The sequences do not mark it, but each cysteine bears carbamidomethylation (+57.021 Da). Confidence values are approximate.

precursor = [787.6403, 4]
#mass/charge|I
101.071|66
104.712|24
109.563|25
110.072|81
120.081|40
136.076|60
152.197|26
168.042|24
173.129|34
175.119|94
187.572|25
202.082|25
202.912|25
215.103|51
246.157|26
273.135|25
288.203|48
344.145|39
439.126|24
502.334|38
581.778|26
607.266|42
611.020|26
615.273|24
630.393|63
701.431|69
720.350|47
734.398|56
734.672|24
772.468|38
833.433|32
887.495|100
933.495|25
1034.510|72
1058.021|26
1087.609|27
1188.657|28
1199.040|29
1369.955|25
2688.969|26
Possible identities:
* GRFDMIISNPPFHDGM[+15.9949]QTSLDAAQTLIR: 0.90
Elemental formula: C136H215N39O43S2; Precursor mass error: +1.4 ppm; Intensity explained: 57%; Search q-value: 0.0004; Protein's organism: Escherichia coli; Neutral mass: 3146.532 Da
Ion assignments:
ion	m/z
imm. Q	101.071
imm. H	110.072
imm. F	120.081
y1	175.119
internal SN	202.082
y2	288.203
y4	502.334
b5	607.266
y5	630.393
y6	701.431
b6	720.350
y7	772.468
b7	833.433
y8	887.495
b9	1034.510
y10	1087.609
y11	1188.657

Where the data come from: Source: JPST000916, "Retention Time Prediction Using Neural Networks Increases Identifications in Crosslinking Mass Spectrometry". organism=Escherichia coli. The study develops a neural network (xiRT) to predict chromatographic retention times of crosslinked peptides and uses them to rescore crosslink identifications. Data come from a DSS-crosslinked E. coli lysate separated by SEC, SCX, hSAX and reversed-phase chromatography, and from a crosslinked Fanconi anaemia monoubiquitin ligase complex separated by SCX and reversed phase. Sample conditions: strain: K-12 BW25113; material: cell lysate (soluble high molecular weight proteome); treatment: crosslinked with disuccinimidyl suberate; extract: SEC fractions pooled, SCX and hSAX fractionation; fraction: SCX 18, hSAX 10. Enzyme: trypsin. Instrument: Q Exactive.